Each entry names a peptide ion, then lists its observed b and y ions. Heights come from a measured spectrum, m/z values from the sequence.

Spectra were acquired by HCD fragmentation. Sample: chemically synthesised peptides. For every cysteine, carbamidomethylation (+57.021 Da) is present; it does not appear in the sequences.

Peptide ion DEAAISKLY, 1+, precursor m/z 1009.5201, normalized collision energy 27
245.077(6) [b_2]
295.165(3) [y_2]
316.114(32) [b_3]
387.151(100) [b_4]
423.260(21) [y_3]
500.235(43) [b_5]
510.292(38) [y_4]
587.267(22) [b_6]
623.376(9) [y_5]
694.413(5) [y_6]
715.362(14) [b_7]
765.451(5) [y_7]
828.446(79) [b_8]
894.493(4) [y_8]

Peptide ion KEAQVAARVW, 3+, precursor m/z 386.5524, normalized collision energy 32
205.097(11) [y_1]
229.124(3) [b_4++]
258.145(9) [b_2]
304.166(8) [y_2]
329.182(10) [b_3]
427.746(2) [b_8++]
457.241(22) [b_4]
460.267(12) [y_3]
531.304(97) [y_4]
556.309(13) [b_5]
602.341(100) [y_5]
701.409(11) [y_6]

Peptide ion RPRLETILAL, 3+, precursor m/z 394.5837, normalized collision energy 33
132.102(90) [y_1]
203.139(26) [y_2]
326.698(21) [b_5++]
377.222(100) [b_6++]
433.764(95) [b_7++]
490.306(81) [b_8++]
525.825(26) [b_9++]
753.437(6) [b_6]
866.521(30) [b_7]

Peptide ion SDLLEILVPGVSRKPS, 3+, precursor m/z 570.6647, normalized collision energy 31
106.050(3) [y_1]
203.066(14) [b_2]
203.103(12) [y_2]
316.150(43) [b_3]
414.240(72) [y_8++]
429.234(7) [b_4]
463.775(17) [y_9++]
520.317(9) [y_10++]
558.277(8) [b_5]
574.331(4) [y_5]
576.859(12) [y_11++]
641.380(21) [y_12++]
671.361(4) [b_6]
697.922(12) [y_13++]
730.421(6) [y_7]
754.464(3) [y_14++]
784.445(2) [b_7]
827.473(100) [y_8]
926.542(8) [y_9]
1039.626(4) [y_10]

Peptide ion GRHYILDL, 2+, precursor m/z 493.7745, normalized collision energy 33
132.102(23) [y_1]
214.130(9) [b_2]
247.129(37) [y_2]
257.630(29) [b_4++]
314.172(37) [b_5++]
351.189(35) [b_3]
360.213(3) [y_3]
370.714(12) [b_6++]
428.227(35) [b_7++]
514.252(100) [b_4]
627.336(100) [b_5]
740.420(27) [b_6]
855.447(35) [b_7]

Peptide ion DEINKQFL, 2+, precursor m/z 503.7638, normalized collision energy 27
132.102(40) [y_1]
245.077(100) [b_2]
279.170(32) [y_2]
358.161(11) [b_3]
364.682(8) [b_6++]
381.729(16) [y_6++]
407.229(6) [y_3]
438.217(5) [b_7++]
472.204(4) [b_4]
535.324(12) [y_4]
600.299(12) [b_5]
649.367(46) [y_5]
728.357(40) [b_6]
762.451(40) [y_6]
875.426(25) [b_7]

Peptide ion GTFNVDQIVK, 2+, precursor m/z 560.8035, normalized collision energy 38
147.113(74) [y_1]
159.076(27) [b_2]
246.181(70) [y_2]
306.145(3) [b_3]
359.265(34) [y_3]
420.188(4) [b_4]
487.324(39) [y_4]
519.256(4) [b_5]
602.351(100) [y_5]
701.419(66) [y_6]
815.462(80) [y_7]
962.531(20) [y_8]

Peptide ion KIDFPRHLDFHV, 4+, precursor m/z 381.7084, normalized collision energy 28
118.086(61) [y_1]
255.145(28) [y_2]
298.836(7) [b_7+++]
315.666(17) [y_5++]
340.851(9) [y_8+++]
357.213(25) [b_3]
384.195(7) [y_6++]
389.873(100) [y_9+++]
402.214(40) [y_3]
428.216(27) [y_10+++]
447.751(30) [b_7++]
462.246(9) [y_7++]
465.910(74) [y_11+++]
510.772(75) [y_8++]
517.241(49) [y_4]
561.806(13) [b_9++]
584.307(59) [y_9++]
630.325(10) [y_5]
635.341(25) [b_10++]
641.820(81) [y_10++]
767.383(9) [y_6]

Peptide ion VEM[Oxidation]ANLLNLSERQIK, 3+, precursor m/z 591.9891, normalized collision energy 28
147.113(5) [y_1]
229.118(35) [b_2]
260.197(2) [y_2]
376.154(8) [b_3]
380.719(2) [y_6++]
437.261(2) [y_7++]
447.191(2) [b_4]
494.283(9) [y_8++]
544.357(3) [y_4]
550.825(20) [y_9++]
561.234(1) [b_5]
607.367(14) [y_10++]
664.388(30) [y_11++]
673.399(1) [y_5]
674.318(3) [b_6]
699.907(61) [y_12++]
760.431(6) [y_6]
773.424(100) [y_13++]
837.946(38) [y_14++]
873.515(4) [y_7]
987.558(8) [y_8]
1100.642(3) [y_9]

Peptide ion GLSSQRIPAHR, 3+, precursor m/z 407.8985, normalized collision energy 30
171.113(7) [b_2]
175.119(13) [y_1]
240.638(2) [y_4++]
258.145(2) [b_3]
312.178(2) [y_2]
375.230(1) [y_6++]
383.215(2) [y_3]
439.259(4) [y_7++]
480.268(18) [y_4]
482.775(15) [y_8++]
526.291(100) [y_9++]
593.352(3) [y_5]
629.337(2) [b_6]

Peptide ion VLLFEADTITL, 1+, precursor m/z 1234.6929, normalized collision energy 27
213.160(22) [b_2]
326.244(44) [b_3]
473.312(26) [b_4]
602.355(54) [b_5]
633.345(4) [y_6]
673.392(52) [b_6]
762.388(6) [y_7]
788.419(56) [b_7]
889.467(100) [b_8]
909.456(2) [y_8]
1002.551(22) [b_9]
1103.598(15) [b_10]

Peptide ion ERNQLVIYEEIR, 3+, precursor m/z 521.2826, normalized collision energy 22
175.119(3) [y_1]
264.630(8) [b_4++]
288.203(7) [y_2]
321.172(40) [b_5++]
355.179(25) [y_5++]
370.706(41) [b_6++]
411.721(28) [y_6++]
417.246(13) [y_3]
427.248(15) [b_7++]
461.256(3) [y_7++]
508.780(4) [b_8++]
528.253(25) [b_4]
546.288(41) [y_4]
573.301(1) [b_9++]
641.337(52) [b_5]
709.352(100) [y_5]
740.405(71) [b_6]
822.436(89) [y_6]
853.489(22) [b_7]
921.504(18) [y_7]
1016.552(1) [b_8]

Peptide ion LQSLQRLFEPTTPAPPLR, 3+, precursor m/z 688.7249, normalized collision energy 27
175.119(8) [y_1]
241.658(6) [y_4++]
242.150(25) [b_2]
277.176(1) [y_5++]
325.703(31) [y_6++]
329.182(4) [b_3]
376.227(10) [y_7++]
385.256(2) [y_3]
420.259(2) [b_7++]
475.277(25) [y_9++]
482.309(25) [y_4]
493.793(2) [b_8++]
539.798(3) [y_10++]
553.346(7) [y_5]
558.314(9) [b_9++]
606.840(5) [b_10++]
650.398(100) [y_6]
657.364(4) [b_11++]
707.888(7) [b_12++]
726.426(3) [b_6]
747.925(3) [y_13++]
751.446(15) [y_7]
791.933(2) [b_14++]
811.954(8) [y_14++]
839.510(4) [b_7]
852.494(8) [y_8]
868.496(7) [y_15++]
912.012(91) [y_16++]
949.547(29) [y_9]
976.042(3) [y_17++]
986.578(11) [b_8]
1078.589(5) [y_10]
1115.621(48) [b_9]
1313.721(3) [b_11]
1414.769(7) [b_12]